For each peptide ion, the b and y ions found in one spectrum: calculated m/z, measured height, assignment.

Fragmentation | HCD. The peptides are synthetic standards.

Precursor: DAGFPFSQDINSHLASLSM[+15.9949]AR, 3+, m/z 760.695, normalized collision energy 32
	175.119 : 599 y(1)
	187.071 : 400 b(2)
	244.093 : 999 b(3)
	751.377 : 400 y(7)
	823.402 : 200 y(15)(2+)
	945.462 : 599 y(17)(2+)

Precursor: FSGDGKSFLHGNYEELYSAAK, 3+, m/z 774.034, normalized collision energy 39
	147.113 : 999 y(1)
	218.150 : 769 y(2)
	235.108 : 589 b(2)
	289.187 : 430 y(3)
	340.156 : 120 b(7)(2+)
	376.219 : 649 y(4)
	407.156 : 200 b(4)
	464.178 : 90 b(5)
	539.282 : 400 y(5)
	567.272 : 90 b(11)(2+)
	592.273 : 160 b(6)
	624.294 : 110 b(12)(2+)
	652.366 : 170 y(6)
	679.305 : 180 b(7)
	691.323 : 100 y(12)(2+)
	770.347 : 330 b(14)(2+)
	781.409 : 130 y(7)
	826.373 : 120 b(8)
	834.868 : 150 b(15)(2+)
	910.452 : 70 y(8)
	939.457 : 140 b(9)
	1076.516 : 80 b(10)
	1244.579 : 100 y(11)
	1381.638 : 140 y(12)

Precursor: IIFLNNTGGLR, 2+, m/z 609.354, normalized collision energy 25
	175.119 : 40 y(1)
	227.175 : 709 b(2)
	345.224 : 20 y(3)
	366.193 : 10 y(7)(2+)
	374.244 : 360 b(3)
	402.246 : 100 y(4)
	422.735 : 30 y(8)(2+)
	487.328 : 50 b(4)
	496.270 : 629 y(9)(2+)
	503.294 : 100 y(5)
	552.812 : 100 y(10)(2+)
	617.337 : 150 y(6)
	715.414 : 10 b(6)
	731.379 : 579 y(7)
	844.464 : 370 y(8)
	991.532 : 999 y(9)
	1104.616 : 40 y(10)

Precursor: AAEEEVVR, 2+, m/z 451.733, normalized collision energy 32
	143.081 : 509 b(2)
	175.119 : 330 y(1)
	272.124 : 100 b(3)
	274.187 : 470 y(2)
	373.256 : 350 y(3)
	401.167 : 20 b(4)
	416.214 : 10 y(7)(2+)
	502.298 : 639 y(4)
	631.341 : 959 y(5)
	760.384 : 999 y(6)
	831.421 : 180 y(7)

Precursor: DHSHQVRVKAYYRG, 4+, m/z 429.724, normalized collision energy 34
	232.140 : 71 y(2)
	239.096 : 101 b(4)(2+)
	253.093 : 757 b(2)
	279.637 : 50 y(4)(2+)
	287.476 : 20 b(7)(3+)
	315.156 : 30 y(5)(2+)
	320.498 : 20 b(8)(3+)
	340.125 : 101 b(3)
	363.197 : 61 b(9)(3+)
	386.876 : 30 b(10)(3+)
	395.204 : 868 y(3)
	413.903 : 40 y(10)(3+)
	430.710 : 91 b(7)(2+)
	459.590 : 504 y(11)(3+)
	477.184 : 61 b(4)
	480.244 : 30 b(8)(2+)
	488.600 : 706 y(12)(3+)
	506.788 : 131 y(8)(2+)
	534.287 : 40 y(13)(3+)
	544.291 : 91 b(9)(2+)
	556.322 : 515 y(9)(2+)
	558.267 : 696 y(4)
	579.810 : 50 b(10)(2+)
	605.243 : 30 b(5)
	620.352 : 999 y(10)(2+)
	629.304 : 333 y(5)
	688.881 : 30 y(11)(2+)
	732.397 : 30 y(12)(2+)
	757.399 : 50 y(6)
	856.468 : 40 y(7)

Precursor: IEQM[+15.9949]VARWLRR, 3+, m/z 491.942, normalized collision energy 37
	175.119 : 999 y(1)
	243.134 : 180 b(2)
	315.695 : 20 y(4)(2+)
	331.220 : 10 y(2)
	371.193 : 30 b(3)
	393.746 : 20 y(5)(2+)
	429.264 : 50 y(6)(2+)
	444.304 : 10 y(3)
	478.799 : 80 y(7)(2+)
	552.316 : 30 y(8)(2+)
	616.346 : 100 y(9)(2+)
	630.383 : 30 y(4)
	680.867 : 160 y(10)(2+)

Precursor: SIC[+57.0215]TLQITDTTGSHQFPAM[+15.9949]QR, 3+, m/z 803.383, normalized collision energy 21
	201.123 : 285 b(2)
	361.154 : 143 b(3)
	746.336 : 143 y(13)(2+)
	796.860 : 714 y(14)(2+)
	853.402 : 571 y(15)(2+)
	917.431 : 999 y(16)(2+)
	973.973 : 428 y(17)(2+)
	1024.497 : 571 y(18)(2+)
	1104.512 : 714 y(19)(2+)

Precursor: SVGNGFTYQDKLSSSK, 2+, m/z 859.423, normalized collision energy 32
	147.113 : 190 y(1)
	187.108 : 440 b(2)
	234.145 : 280 y(2)
	244.129 : 160 b(3)
	321.177 : 320 y(3)
	358.172 : 70 b(4)
	408.209 : 599 y(4)
	415.194 : 120 b(5)
	521.293 : 320 y(5)
	528.272 : 70 y(9)(2+)
	562.262 : 40 b(6)
	578.796 : 180 y(10)(2+)
	649.388 : 410 y(6)
	652.330 : 110 y(11)(2+)
	663.310 : 40 b(7)
	680.841 : 280 y(12)(2+)
	737.862 : 210 y(13)(2+)
	764.415 : 320 y(7)
	766.373 : 969 y(14)(2+)
	786.370 : 30 b(15)(2+)
	815.907 : 80 y(15)(2+)
	826.373 : 40 b(8)
	892.473 : 360 y(8)
	954.432 : 30 b(9)
	1055.537 : 629 y(9)
	1069.458 : 30 b(10)
	1156.584 : 999 y(10)
	1197.553 : 30 b(11)
	1303.653 : 230 y(11)
	1310.638 : 120 b(12)
	1360.674 : 370 y(12)
	1397.670 : 60 b(13)
	1474.717 : 60 y(13)
	1531.739 : 270 y(14)

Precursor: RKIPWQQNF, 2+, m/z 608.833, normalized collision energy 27
	166.086 : 80 y(1)
	280.129 : 140 y(2)
	285.203 : 70 b(2)
	398.287 : 999 b(3)
	405.243 : 50 b(6)(2+)
	408.188 : 90 y(3)
	469.272 : 220 b(7)(2+)
	495.340 : 30 b(4)
	526.293 : 350 b(8)(2+)
	536.246 : 50 y(4)
	681.419 : 180 b(5)
	722.326 : 20 y(5)
	809.478 : 370 b(6)
	819.378 : 599 y(6)
	932.462 : 40 y(7)
	937.537 : 250 b(7)

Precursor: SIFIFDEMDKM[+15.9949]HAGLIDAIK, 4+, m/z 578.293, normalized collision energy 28
	147.113 : 140 y(1)
	201.123 : 390 b(2)
	260.197 : 60 y(2)
	331.234 : 100 y(3)
	348.192 : 80 b(3)
	446.261 : 30 y(4)
	529.934 : 20 y(14)(3+)
	542.795 : 30 y(10)(2+)
	559.345 : 30 y(5)
	568.276 : 50 y(15)(3+)
	606.842 : 60 y(11)(2+)
	617.299 : 509 y(16)(3+)
	654.994 : 290 y(17)(3+)
	664.356 : 60 y(12)(2+)
	704.016 : 999 y(18)(3+)
	729.451 : 170 y(7)
	729.876 : 90 y(13)(2+)
	794.397 : 100 y(14)(2+)
	800.488 : 90 y(8)
	851.911 : 230 y(15)(2+)
	852.414 : 250 b(7)
	925.445 : 679 y(16)(2+)
	937.547 : 40 y(9)
	981.987 : 30 y(17)(2+)
	1084.582 : 10 y(10)

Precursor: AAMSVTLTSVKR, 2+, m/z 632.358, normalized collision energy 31
	143.081 : 85 b(2)
	175.119 : 203 y(1)
	274.122 : 85 b(3)
	303.214 : 34 y(2)
	361.154 : 152 b(4)
	402.751 : 51 y(7)(2+)
	452.285 : 85 y(8)(2+)
	495.801 : 169 y(9)(2+)
	561.321 : 186 y(10)(2+)
	590.362 : 339 y(5)
	596.840 : 85 y(11)(2+)
	703.446 : 288 y(6)
	804.494 : 999 y(7)
	903.562 : 305 y(8)
	990.594 : 542 y(9)
	1121.635 : 102 y(10)

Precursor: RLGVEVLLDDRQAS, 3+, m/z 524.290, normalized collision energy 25
	106.050 : 110 y(1)
	177.087 : 50 y(2)
	278.166 : 30 b(5)(2+)
	327.700 : 160 b(6)(2+)
	346.154 : 10 y(6)(2+)
	384.242 : 240 b(7)(2+)
	402.696 : 160 y(7)(2+)
	426.282 : 50 b(4)
	440.784 : 50 b(8)(2+)
	459.238 : 70 y(8)(2+)
	461.247 : 40 y(4)
	555.325 : 400 b(5)
	576.274 : 190 y(5)
	633.862 : 70 b(11)(2+)
	654.393 : 999 b(6)
	691.301 : 849 y(6)
	697.891 : 260 b(12)(2+)
	733.410 : 320 b(13)(2+)
	767.477 : 599 b(7)
	804.385 : 549 y(7)
	880.561 : 20 b(8)
	917.469 : 90 y(8)

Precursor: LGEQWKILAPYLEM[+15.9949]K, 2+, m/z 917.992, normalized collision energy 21
	294.148 : 260 y(2)
	423.191 : 114 y(3)
	428.214 : 135 b(4)
	536.275 : 52 y(4)
	614.293 : 312 b(5)
	742.388 : 198 b(6)
	768.418 : 146 y(12)(2+)
	771.422 : 42 b(13)(2+)
	796.391 : 999 y(6)
	832.939 : 62 y(13)(2+)
	844.939 : 156 b(14)(2+)
	855.472 : 448 b(7)
	867.428 : 749 y(7)
	968.556 : 656 b(8)
	980.512 : 354 y(8)
	1039.594 : 864 b(9)
	1093.596 : 312 y(9)
	1221.691 : 135 y(10)
	1412.794 : 31 b(12)
	1541.836 : 52 b(13)

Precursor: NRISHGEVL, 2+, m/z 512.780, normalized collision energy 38
	132.102 : 60 y(1)
	231.170 : 80 y(2)
	271.151 : 70 b(2)
	304.667 : 529 b(5)(2+)
	333.178 : 919 b(6)(2+)
	397.699 : 999 b(7)(2+)
	447.233 : 50 b(8)(2+)
	471.267 : 270 b(4)
	554.293 : 10 y(5)
	608.326 : 170 b(5)
	665.348 : 130 b(6)
	794.390 : 290 b(7)
	893.459 : 10 b(8)